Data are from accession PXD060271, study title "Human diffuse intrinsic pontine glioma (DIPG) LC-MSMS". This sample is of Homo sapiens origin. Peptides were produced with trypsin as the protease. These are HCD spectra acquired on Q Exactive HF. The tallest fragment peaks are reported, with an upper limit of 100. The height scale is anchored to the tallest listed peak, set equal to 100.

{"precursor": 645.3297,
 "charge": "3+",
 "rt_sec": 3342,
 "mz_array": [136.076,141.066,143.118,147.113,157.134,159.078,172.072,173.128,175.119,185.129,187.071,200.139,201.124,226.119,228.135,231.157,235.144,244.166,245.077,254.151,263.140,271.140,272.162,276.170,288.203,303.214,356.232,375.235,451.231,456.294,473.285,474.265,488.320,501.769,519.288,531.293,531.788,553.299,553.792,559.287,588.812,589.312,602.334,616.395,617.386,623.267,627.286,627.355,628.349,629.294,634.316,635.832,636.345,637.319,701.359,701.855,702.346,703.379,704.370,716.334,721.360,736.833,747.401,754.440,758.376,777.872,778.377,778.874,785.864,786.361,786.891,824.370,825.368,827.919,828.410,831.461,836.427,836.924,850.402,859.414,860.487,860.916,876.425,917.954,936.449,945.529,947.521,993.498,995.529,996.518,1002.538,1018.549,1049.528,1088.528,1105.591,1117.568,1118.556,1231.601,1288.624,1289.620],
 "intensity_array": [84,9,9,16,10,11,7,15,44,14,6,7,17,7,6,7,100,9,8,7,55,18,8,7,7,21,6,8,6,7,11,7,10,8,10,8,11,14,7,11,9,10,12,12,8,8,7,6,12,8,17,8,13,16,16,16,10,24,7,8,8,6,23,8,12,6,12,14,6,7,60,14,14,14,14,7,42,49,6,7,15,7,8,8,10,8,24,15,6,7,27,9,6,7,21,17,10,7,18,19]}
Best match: VYVGNLGNNGNKTELE(+57.02)R, 65%; or VYVGNLGNNGNKTE(+57.02)LER, 10%
Fragment annotation for the first candidate: immonium Y at 136.076, y_1 at 175.119, a_2 at 235.144, b_2 at 263.140, internal VGN at 271.140, y_3 at 474.265, y_9(2+) at 559.287, b_6-H2O at 628.349, y_12(2+) at 701.359, y_12(2+) isotope at 701.855, b_7 at 703.379, y_5 at 704.370, y_13(2+) at 758.376, y_14-H2O(2+) at 777.872, y_14-NH3(2+) at 778.377, y_14-NH3(2+) isotope at 778.874, y_14(2+) at 786.891, y_15-NH3(2+) at 827.919, y_15(2+) at 836.427, y_15(2+) isotope at 836.924, y_16(2+) at 917.954, y_9 at 1117.568, y_10 at 1231.601, y_11 at 1288.624, y_11 isotope at 1289.620